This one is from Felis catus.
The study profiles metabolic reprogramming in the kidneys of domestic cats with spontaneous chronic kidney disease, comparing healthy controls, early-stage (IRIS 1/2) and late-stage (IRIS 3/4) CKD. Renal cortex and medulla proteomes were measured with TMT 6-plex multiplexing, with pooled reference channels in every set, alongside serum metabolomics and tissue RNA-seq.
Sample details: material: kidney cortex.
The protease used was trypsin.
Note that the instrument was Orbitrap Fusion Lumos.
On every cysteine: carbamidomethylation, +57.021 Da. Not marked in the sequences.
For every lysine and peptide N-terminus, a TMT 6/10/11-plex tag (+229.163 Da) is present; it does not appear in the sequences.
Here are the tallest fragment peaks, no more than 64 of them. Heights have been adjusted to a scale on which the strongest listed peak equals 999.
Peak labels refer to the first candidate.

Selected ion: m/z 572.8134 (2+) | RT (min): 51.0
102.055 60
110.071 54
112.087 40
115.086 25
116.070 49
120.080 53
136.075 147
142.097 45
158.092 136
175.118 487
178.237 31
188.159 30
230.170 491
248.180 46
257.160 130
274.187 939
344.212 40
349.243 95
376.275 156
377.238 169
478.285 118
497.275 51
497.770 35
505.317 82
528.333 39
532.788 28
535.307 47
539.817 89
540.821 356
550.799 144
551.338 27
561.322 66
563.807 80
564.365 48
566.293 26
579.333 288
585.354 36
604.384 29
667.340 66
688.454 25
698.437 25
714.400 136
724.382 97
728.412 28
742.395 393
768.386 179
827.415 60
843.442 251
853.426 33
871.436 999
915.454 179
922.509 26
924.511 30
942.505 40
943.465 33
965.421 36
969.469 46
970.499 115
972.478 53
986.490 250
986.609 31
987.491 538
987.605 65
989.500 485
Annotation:
Imm-E: 102.055
Imm-R-NH3: 112.087
Imm-F: 120.080
Imm-Y: 136.075
y1-NH3: 158.092
y1: 175.118
tag ion: 230.170
y2-NH3: 257.160
y2: 274.187
a1: 349.243
b1: 377.238
b2: 478.285
a3: 551.338
b3-H2O: 561.322
prec-H2O++: 563.807
y4: 566.293
b3: 579.333
y5: 667.340
a4: 714.400
b4-H2O: 724.382
b4: 742.395
y6: 768.386
a5: 843.442
b5-H2O: 853.426
b5: 871.436
a6: 942.505
b6: 970.499
Likeliest peptide: FTTYEVR - almost certain, 99%
Share of listed intensity explained: 63% | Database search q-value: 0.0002 | Protein's organism: Felis catus | Measured neutral mass: 1143.612 Da | Order not shown by the fragments: none